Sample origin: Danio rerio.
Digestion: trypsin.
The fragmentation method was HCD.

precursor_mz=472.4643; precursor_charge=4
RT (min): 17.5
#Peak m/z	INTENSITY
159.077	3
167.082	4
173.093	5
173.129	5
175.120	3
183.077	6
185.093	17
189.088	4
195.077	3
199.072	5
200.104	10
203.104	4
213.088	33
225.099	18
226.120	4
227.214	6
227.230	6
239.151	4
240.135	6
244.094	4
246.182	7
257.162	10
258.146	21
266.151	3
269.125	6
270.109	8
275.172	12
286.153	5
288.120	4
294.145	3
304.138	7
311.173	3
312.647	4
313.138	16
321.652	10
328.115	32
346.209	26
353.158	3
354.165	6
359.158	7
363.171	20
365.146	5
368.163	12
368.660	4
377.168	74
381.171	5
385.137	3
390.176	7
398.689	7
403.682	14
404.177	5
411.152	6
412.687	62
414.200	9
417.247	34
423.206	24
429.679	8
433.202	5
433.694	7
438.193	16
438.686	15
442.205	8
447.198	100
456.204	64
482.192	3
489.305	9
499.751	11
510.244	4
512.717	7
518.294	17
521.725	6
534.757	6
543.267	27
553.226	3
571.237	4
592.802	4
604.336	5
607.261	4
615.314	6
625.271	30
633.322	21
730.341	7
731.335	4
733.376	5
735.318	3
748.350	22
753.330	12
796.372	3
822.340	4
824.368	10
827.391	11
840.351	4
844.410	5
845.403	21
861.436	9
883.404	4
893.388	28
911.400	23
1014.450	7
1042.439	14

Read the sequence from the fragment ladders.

The precursor ion (m/z 472.4643, charge 4+) has a neutral mass of 1885.828 Da.

y series, C-terminal end first, starting from the mass of water plus a proton (19.018):
y2 275.172: +256.154 = tentatively K + Q, order unknown
y3 346.209: +71.037 = A
y4 417.247: +71.038 = A
y5 518.294: +101.047 = T
y6 633.322: +115.028 = D
y7 748.350: +115.028 = D
y8 845.403: +97.053 = P
Whole peptide (MH+) minus the last y ion: 1041.43 = an unread stretch

We read the b series from the N-terminus, starting from a proton (1.007):
b2 286.153: +285.146 = tentatively E + R, or V + W, order unknown
b4 510.244: +224.091 = tentatively H + S, order unknown
b5 625.271: +115.027 = D
b6 753.330: +128.059 = Q
b7 824.368: +71.038 = A
b8 911.400: +87.032 = S
b9 1042.439: +131.039 = M

That gives {285.146}{224.091}DQASMPDDTAA{256.154}; these steps do not settle the rest.

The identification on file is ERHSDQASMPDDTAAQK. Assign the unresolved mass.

285.146 Da is ER, whose residues add up to 285.144.
224.091 Da is HS, whose residues add up to 224.091.
256.154 Da is QK, whose residues add up to 256.154.
Calculated mass 1885.822 Da; observed 1885.828 Da.

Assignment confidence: almost certain, 99%
Interpreted peaks:
mz,ion
159.077,internal-AS
173.093,internal-TA
185.093,internal-PD-CO
200.104,internal-QA
203.104,b3-H2O^2+
213.088,internal-PD
225.099,internal-HS
244.094,internal-DQ
257.162,y2-H2O
258.146,y2-NH3
269.125,b2-NH3
270.109,internal-DTA-H2O
275.172,y2
286.153,b2
288.120,internal-DTA
313.138,b5^2+
328.115,internal-PDD
346.209,y3
359.158,internal-DTAA
368.163,b6-H2O^2+
368.660,b6-NH3^2+
377.168,b6^2+
403.682,b7-H2O^2+
404.177,b7-NH3^2+
412.687,b7^2+
414.200,y8-H2O^2+
417.247,y4
447.198,b8-H2O^2+
456.204,b8^2+
510.244,b4
512.717,b9-H2O^2+
518.294,y5
521.725,b9^2+
571.237,internal-PDDTAA
607.261,b5-H2O
615.314,y6-H2O
625.271,b5
633.322,y6
730.341,y7-H2O
735.318,b6-H2O
748.350,y7
753.330,b6
796.372,a7
824.368,b7
827.391,y8-H2O
845.403,y8
883.404,a8
893.388,b8-H2O
911.400,b8
1014.450,a9
1042.439,b9